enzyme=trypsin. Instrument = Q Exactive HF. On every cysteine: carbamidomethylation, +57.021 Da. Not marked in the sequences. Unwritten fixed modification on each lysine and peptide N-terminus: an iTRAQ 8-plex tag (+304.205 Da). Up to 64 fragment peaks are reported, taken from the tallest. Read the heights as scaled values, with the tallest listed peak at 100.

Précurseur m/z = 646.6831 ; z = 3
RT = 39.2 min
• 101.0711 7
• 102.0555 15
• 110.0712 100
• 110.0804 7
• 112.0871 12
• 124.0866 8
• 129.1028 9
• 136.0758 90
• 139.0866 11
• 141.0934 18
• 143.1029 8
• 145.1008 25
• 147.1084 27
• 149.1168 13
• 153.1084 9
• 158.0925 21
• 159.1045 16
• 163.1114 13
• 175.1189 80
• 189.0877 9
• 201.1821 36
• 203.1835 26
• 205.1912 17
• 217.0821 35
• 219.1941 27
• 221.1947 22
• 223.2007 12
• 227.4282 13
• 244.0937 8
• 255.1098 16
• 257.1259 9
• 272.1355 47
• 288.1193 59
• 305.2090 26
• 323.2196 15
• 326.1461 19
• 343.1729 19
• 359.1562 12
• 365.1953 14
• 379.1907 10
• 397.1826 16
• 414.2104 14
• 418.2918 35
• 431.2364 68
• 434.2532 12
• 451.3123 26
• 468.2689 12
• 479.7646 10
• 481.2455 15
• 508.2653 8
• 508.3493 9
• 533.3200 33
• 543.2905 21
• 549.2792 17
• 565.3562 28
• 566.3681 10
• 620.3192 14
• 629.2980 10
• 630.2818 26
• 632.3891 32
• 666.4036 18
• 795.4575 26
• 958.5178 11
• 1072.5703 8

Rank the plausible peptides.
IN[+0.9840]VYYNEATGGK (very high)

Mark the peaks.
y1 (451.3123); y2 (508.3493); y3 (565.3562); y4 (666.4036); b1 (418.2918); b2 (533.3200); b3 (632.3891); b4 (795.4575); b5 (958.5178); b6 (1072.5703); EATG internal (359.1562); E immonium (102.0555); Y immonium (136.0758); tag ion (305.2090)

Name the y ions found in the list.
y1, y2, y3 and y4.